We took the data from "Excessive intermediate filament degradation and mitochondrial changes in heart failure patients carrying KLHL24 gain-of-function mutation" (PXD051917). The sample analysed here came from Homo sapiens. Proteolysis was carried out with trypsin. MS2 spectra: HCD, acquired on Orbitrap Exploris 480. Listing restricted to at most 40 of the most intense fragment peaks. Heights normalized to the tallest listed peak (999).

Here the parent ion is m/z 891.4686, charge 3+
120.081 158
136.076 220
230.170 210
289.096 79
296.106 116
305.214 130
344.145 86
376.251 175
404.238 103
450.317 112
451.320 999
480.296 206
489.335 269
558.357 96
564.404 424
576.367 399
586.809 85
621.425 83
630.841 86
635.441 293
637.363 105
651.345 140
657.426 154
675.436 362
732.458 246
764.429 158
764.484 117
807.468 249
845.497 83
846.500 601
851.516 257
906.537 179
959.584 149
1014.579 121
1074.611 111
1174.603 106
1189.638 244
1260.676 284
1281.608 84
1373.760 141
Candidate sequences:
1. [+304.2071]-FQGLGVVESAVTANNTEESLFR, 0.60
Peak annotations: Imm-F at 120.081, intact tag at 305.214, b3 at 637.363, y5 at 651.345, b5 at 807.468, b6 at 906.537, y11 at 1281.608